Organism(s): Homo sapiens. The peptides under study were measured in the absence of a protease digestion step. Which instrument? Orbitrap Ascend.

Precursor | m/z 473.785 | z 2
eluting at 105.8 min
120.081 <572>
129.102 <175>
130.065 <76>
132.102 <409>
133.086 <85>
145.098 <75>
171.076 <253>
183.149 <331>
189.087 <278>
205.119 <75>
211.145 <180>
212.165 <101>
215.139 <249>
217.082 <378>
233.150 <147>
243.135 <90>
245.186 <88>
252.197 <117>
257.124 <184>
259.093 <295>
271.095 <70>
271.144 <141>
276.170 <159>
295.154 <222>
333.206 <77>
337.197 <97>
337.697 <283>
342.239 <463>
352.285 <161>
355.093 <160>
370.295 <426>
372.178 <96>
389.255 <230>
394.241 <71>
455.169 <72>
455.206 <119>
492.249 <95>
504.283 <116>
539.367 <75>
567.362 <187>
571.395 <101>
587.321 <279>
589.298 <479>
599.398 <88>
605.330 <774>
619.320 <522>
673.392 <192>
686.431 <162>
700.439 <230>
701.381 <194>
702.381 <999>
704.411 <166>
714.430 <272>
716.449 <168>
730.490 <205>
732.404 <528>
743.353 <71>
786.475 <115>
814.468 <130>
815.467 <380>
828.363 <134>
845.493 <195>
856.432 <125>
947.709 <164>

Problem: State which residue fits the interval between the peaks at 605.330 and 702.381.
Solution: They sit 97.051 apart, and that matches proline (P) (residue mass 97.053).

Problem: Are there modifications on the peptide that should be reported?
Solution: None to report.

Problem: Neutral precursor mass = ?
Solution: Applying (m/z − 1.00728) × 2 yields 945.555 Da.

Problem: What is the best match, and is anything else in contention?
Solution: TDFKIPIL (confidence 95%)

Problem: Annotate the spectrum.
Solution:
ion	m/z
immonium F	120.08
y1	132.10
a2	189.09
b2	217.08
y2	245.19
y3	342.24
int. FKI	389.26
b4	492.25
int. DFKI	504.28
b5-H2O	587.32
b5	605.33
b6	702.38
y6	730.49
b7	815.47

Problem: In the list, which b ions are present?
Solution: b2, b4, b5, b6 and b7.